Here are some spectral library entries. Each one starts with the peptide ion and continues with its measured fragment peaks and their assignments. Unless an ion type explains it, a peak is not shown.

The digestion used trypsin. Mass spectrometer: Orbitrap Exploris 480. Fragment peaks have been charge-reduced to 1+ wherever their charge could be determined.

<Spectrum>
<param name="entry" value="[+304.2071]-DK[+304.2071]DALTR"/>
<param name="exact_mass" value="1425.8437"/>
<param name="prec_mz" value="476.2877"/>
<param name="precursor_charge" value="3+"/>
<mass_to_charge>112.086 158.092 175.118 259.139 276.165 305.213 371.237 389.249 420.240 460.286 575.313 967.567 1007.612 1038.603 1151.687 1426.845</mass_to_charge>
<relInt>58 99 465 91 50 30 41 29 109 847 46 369 128 280 152 1000</relInt>
<ion>"Imm-R-NH3" "y1-NH3" "y1" "y2-NH3" "y2" "cleaved tag" "y3-H2O" "y3" "b1" "y4" "y5" "b3" "y6" "b4" "b5" "p"</ion>
</Spectrum>
How sure: 0.99

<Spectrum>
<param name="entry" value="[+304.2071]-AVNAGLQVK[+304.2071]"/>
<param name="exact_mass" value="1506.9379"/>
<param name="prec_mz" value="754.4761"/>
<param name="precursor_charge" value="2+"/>
<mass_to_charge>305.213 348.255 376.250 447.324 451.318 475.318 550.386 589.360 632.404 660.398 661.417 678.444 717.420 745.960 791.528 802.507 830.502 848.549 919.586 930.560 941.531 958.561 1033.630 1057.630 1132.697 1507.939</mass_to_charge>
<relInt>112 138 365 16 401 239 185 141 28 149 45 120 242 119 71 39 251 146 105 39 27 253 135 153 93 1000</relInt>
<ion>"cleaved tag" "a1" "b1" "a2" "y1" "b2" "y2" "b3" "a4" "b4" "y3-NH3" "y3" "b5" "p-NH3++" "y4" "a6" "b6" "y5" "y6" "a7" "b7-NH3" "b7" "y7" "b8" "y8" "p"</ion>
</Spectrum>
How sure: 0.99

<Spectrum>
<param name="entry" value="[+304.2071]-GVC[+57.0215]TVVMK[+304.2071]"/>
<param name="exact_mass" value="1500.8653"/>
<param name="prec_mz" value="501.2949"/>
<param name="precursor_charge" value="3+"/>
<mass_to_charge>305.214 362.235 433.309 451.319 461.303 582.359 621.334 681.428 704.370 722.381 821.449</mass_to_charge>
<relInt>146 360 48 1000 504 759 359 412 399 581 211</relInt>
<ion>"cleaved tag" "b1" "a2" "y1" "b2" "y2" "b3" "y3" "b4-H2O" "b4" "b5"</ion>
</Spectrum>
How sure: 0.99

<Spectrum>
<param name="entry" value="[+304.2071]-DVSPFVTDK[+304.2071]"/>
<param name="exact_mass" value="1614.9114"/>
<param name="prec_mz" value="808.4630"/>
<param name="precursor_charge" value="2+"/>
<mass_to_charge>120.080 245.127 305.213 332.159 420.240 451.318 491.313 519.308 566.347 606.340 667.391 766.462 822.469 850.461 949.529 1010.580 1097.614 1165.599 1615.918</mass_to_charge>
<relInt>133 50 229 66 596 711 59 332 196 777 283 138 68 309 117 369 108 111 1000</relInt>
<ion>"Imm-F" "internal PF" "cleaved tag" "internal SPF" "b1" "y1" "a2" "b2" "y2" "b3" "y3" "y4" "a5" "b5" "b6" "y6" "y7" "b8" "p"</ion>
</Spectrum>
How sure: 0.99